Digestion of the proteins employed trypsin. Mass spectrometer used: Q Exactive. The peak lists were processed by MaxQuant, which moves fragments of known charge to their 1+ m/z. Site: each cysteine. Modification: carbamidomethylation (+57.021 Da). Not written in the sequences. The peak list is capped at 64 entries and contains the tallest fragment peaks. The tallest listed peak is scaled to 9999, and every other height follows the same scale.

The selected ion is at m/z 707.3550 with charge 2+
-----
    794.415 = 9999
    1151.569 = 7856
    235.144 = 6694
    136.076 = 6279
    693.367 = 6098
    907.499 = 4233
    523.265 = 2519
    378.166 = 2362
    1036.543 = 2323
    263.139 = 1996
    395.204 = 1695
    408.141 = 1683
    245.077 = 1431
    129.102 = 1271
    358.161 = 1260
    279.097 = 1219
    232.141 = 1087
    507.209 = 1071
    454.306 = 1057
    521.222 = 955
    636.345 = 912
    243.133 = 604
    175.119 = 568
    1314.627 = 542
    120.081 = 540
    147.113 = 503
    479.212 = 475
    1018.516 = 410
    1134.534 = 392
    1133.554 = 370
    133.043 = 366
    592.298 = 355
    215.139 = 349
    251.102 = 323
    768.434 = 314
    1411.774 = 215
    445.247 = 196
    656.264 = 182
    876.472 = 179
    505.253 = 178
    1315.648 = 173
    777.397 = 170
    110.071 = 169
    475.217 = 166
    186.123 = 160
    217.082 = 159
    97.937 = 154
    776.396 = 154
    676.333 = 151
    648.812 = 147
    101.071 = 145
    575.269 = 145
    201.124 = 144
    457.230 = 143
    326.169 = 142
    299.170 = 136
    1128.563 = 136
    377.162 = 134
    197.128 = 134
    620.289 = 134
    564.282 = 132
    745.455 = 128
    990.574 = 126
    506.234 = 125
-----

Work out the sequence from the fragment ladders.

The precursor appears at m/z 707.3550 with charge 2+; its neutral mass is 1412.695 Da.

y ions: C-terminus first, starting mass water plus a proton (19.018):
y1 175.119: +156.101 = R
y2 232.141: +57.022 = G
y3 395.204: +163.063 = Y
y4 523.265: +128.061 = Q
y5 636.345: +113.080 = L/I
y6 693.367: +57.022 = G
y7 794.415: +101.048 = T
y8 907.499: +113.084 = L/I
y9 1036.543: +129.044 = E
y10 1151.569: +115.026 = D
y11 1314.627: +163.058 = Y
Last y -> MH+ (whole peptide): 99.08 = V

b ladder (N-terminus first), start = proton (1.007):
b2 263.139: +262.132 = a mass that would fit V + Y
b3 378.166: +115.027 = D
b4 507.209: +129.043 = E
b5 620.289: +113.080 = L/I

Spectrum assigned to VYDELTGIQYGR (calc. 1412.694 Da). The masses do not tell L from I, so that choice is not read from the ladders.

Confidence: secure
Matched peaks: [(101.071, "imm. Q"), (136.076, "imm. Y"), (175.119, "y1"), (197.128, "int. LT-H2O"), (215.139, "int. LT"), (217.082, "int. DE-CO"), (232.141, "y2"), (235.144, "a2"), (243.133, "int. EL"), (245.077, "int. DE"), (251.102, "int. YD-CO"), (263.139, "b2"), (279.097, "int. YD"), (299.170, "int. GIQ"), (358.161, "int. DEL"), (378.166, "b3"), (395.204, "y3"), (408.141, "int. YDE"), (445.247, "y8-H2O++"), (479.212, "a4"), (505.253, "y4-H2O"), (506.234, "y4-NH3"), (507.209, "b4"), (521.222, "int. YDEL"), (523.265, "y4"), (592.298, "a5"), (620.289, "b5"), (636.345, "y5"), (648.812, "y11-H2O++"), (693.367, "y6"), (794.415, "y7"), (907.499, "y8"), (1036.543, "y9"), (1133.554, "y10-H2O"), (1134.534, "y10-NH3"), (1151.569, "y10"), (1314.627, "y11")]